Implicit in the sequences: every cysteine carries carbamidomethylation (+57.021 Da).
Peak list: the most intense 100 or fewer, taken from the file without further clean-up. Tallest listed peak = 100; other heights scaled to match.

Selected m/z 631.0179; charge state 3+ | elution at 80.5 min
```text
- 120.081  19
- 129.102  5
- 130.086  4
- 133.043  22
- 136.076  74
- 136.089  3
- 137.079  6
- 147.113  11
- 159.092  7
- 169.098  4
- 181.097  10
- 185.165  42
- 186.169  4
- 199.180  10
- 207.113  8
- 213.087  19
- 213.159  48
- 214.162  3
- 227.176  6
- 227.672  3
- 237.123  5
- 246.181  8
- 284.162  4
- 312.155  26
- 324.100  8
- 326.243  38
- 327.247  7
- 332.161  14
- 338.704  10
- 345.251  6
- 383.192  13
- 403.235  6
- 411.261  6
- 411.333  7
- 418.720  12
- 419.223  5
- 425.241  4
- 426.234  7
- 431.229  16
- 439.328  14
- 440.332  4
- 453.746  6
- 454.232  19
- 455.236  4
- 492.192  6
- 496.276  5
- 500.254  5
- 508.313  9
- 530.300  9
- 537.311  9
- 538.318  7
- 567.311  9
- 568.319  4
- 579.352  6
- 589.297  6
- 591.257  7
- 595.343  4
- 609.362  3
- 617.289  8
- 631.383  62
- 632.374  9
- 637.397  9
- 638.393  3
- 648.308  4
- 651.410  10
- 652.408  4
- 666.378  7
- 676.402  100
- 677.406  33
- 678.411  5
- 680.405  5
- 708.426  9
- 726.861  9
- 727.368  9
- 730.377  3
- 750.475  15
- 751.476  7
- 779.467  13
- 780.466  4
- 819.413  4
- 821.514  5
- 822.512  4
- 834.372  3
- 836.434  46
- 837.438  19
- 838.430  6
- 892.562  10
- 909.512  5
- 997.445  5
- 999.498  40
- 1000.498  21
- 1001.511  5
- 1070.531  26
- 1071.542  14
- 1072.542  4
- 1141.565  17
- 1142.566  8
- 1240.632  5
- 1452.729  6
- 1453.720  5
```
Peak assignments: y1 +K (147.113), y2 +V (246.181), y3 +V (345.251), y4 +Y (508.313), y5 +A (579.352), y6 +P (676.402), y6++ (338.704), y7 +C (836.434), y7++ (418.720), y8 +Y (999.498), y8++ (500.254), y9 +A (1070.531), y10 +A (1141.565), y11 +V (1240.632), y13 +PD (1452.729), y13++ (726.861), b2 +LV (213.159), b3 +L (326.243), b4 +I (439.328), b6 +PD (651.410), b7 +V (750.475), b8 +A (821.514), y1-H2O (129.102), y1-NH3 (130.086), y7-NH3 (819.413), a2 (185.165), a4 (411.333), int. PA (169.098), int. LI-CO (199.180), int. PD (213.087), int. LI (227.176), int. PDV (312.155), int. YC (324.100), int. PAY (332.161), int. PDVA (383.192), int. IPDV (425.241), int. PAYV (431.229), int. PDVAA (454.232), int. AYCP (492.192), int. PAYVV (530.300), int. PDVAAY (617.289), immonium C(cam) (133.043), immonium Y (136.076), immonium Y 13C (137.079), a2 13C (186.169), b2 13C (214.162), b3 13C (327.247), y7++ 13C (419.223), b4 13C (440.332), int. PDVAA 13C (455.236), b6 13C (652.408), y6 13C (677.406), y6 13C2 (678.411), y13++ 13C (727.368), b7 13C (751.476), b8 13C (822.512), y7 13C (837.438), y8 13C (1000.498), y8 13C2 (1001.511), y9 13C (1071.542), y9 13C2 (1072.542), y10 13C (1142.566), y13 13C (1453.720)
Proposed peptide: LVLIPDVAAYCPAYVVK
Estimated probability: 0.99
Modifications: only the fixed ones
Chemical formula: C90H143N19O23S
Backbone bonds with an ion: 14 of 16
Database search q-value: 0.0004
Protein's organism: Homo sapiens
Observed mass: 1890.032 Da

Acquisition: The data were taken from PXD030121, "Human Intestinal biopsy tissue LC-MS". The sample comes from Homo sapiens. Recorded for this sample: material: colon biopsy tissue; clinical group: severe ulcerative colitis; treatment: none (no infliximab history). The proteins were cleaved with trypsin. Precursors were fragmented using HCD; instrument: Orbitrap Exploris 480.